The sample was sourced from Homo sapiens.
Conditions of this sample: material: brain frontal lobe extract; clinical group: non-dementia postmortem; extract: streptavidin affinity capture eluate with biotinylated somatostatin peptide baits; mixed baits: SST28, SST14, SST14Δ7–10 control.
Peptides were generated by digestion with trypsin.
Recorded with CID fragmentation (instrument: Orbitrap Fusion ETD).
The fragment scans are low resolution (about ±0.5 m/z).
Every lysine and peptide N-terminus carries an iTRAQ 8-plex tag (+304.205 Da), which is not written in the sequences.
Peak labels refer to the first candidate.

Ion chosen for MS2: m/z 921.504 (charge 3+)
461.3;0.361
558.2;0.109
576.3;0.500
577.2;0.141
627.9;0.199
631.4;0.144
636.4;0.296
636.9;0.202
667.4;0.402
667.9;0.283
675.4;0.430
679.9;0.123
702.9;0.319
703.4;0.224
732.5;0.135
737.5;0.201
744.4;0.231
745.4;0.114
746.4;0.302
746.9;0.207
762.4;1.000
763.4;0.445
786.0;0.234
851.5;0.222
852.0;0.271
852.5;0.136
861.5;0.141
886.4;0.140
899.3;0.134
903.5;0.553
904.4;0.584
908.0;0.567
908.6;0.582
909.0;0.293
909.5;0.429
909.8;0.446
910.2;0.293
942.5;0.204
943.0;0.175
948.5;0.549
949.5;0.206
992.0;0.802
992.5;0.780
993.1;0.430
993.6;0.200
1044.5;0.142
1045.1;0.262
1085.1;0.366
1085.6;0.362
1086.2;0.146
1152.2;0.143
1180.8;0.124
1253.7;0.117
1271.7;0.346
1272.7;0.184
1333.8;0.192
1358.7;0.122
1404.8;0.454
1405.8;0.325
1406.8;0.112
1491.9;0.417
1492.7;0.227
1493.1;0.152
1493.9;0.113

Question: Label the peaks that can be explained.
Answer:
mz,ion
461.3,y4
576.3,y5
675.4,y6
762.4,y7
861.5,y8
948.5,y9
1271.7,y12
636.4,y12^2+
1358.7,y13
679.9,y13^2+
631.4,b3
732.5,b4
1333.8,b9
1404.8,b10
1491.9,b11
746.4,b11^2+
851.5,b13^2+
908.0,b14^2+
744.4,y7-H2O
1253.7,y12-H2O
903.5,b6-NH3
737.5,b11-H2O^2+
786.0,b12-H2O^2+
942.5,b15-H2O^2+
992.0,b16-H2O^2+
1085.1,b18-H2O^2+
1044.5,y10-NH3 or b17^2+
577.2,y5 isotope
763.4,y7 isotope
949.5,y9 isotope
1272.7,y12 isotope
1405.8,b10 isotope
1492.7,b11 isotope

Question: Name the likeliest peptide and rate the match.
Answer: {"LNVTSTWNLASPLLSVSVDGTQR": 0.99}

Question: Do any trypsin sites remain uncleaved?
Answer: No missed sites.

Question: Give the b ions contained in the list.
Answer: b3, b4, b9, b10, b11, b13 and b14.

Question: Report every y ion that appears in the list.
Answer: y4, y5, y6, y7, y8, y9, y12 and y13.